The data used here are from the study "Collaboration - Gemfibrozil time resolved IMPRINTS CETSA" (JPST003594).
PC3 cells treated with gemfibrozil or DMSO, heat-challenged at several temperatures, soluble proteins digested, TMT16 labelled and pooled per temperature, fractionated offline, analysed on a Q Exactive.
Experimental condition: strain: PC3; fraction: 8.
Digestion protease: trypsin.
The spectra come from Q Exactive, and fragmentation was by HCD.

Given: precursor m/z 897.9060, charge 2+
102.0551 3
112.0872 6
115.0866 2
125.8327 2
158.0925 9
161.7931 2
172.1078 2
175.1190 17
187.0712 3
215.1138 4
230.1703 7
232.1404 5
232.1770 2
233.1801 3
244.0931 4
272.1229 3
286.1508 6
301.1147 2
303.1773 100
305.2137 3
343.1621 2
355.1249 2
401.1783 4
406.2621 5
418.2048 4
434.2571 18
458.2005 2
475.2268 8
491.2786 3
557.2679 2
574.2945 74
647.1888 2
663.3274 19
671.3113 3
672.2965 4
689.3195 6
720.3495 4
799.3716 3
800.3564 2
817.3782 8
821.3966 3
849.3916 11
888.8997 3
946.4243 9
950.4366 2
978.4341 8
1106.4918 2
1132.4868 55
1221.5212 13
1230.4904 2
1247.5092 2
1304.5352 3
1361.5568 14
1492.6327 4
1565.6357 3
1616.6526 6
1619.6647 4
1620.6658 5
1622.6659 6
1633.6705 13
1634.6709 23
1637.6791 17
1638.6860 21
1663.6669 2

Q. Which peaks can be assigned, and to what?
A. 102.06 is Imm-E | 112.09 is Imm-R-NH3 | 158.09 is y1-NH3 | 175.12 is y1 | 187.07 is internal GE | 215.11 is y2-NH3 | 232.14 is y2 | 244.09 is internal QD | 272.12 is internal DVG | 286.15 is y3-NH3 | 301.11 is internal GDAG | 303.18 is y3 | 305.21 is whole tag | 343.16 is internal QDV | 401.18 is y4-NH3 | 406.26 is a1 | 418.20 is y4 | 434.26 is b1 | 458.20 is y5-NH3 | 475.23 is y5 | 491.28 is b2 | 557.27 is y6-NH3 | 574.29 is y6 | 663.33 is b4 | 671.31 is y7-H2O | 672.30 is y7-NH3 | 689.32 is y7 | 720.35 is b5 | 799.37 is y8-H2O | 800.36 is y8-NH3 | 817.38 is y8 | 821.40 is a6 | 849.39 is b6 | 888.90 is precursor-H2O²⁺ | 946.42 is y9 | 950.44 is a7 | 978.43 is b7 | 1106.49 is b8 | 1132.49 is y11 | 1221.52 is b9 | 1230.49 is y12-NH3 | 1247.51 is y12 | 1304.54 is y13 | 1361.56 is y14 | 1492.63 is b12

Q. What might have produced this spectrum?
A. (tmtpro)-EGGDGEEQDVGDAGR
Confidence: 0.99

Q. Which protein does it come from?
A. Leucine-rich repeat-containing protein 47 (LRRC47, Q8N1G4), residues 292 to 306.

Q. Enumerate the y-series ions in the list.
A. y1, y2, y3, y4, y5, y6, y7, y8, y9, y11, y12, y13 and y14.

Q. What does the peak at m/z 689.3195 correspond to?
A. m/z 689.3195 is due to y7, that is, the last 7 residues (DVGDAGR), charge 1+.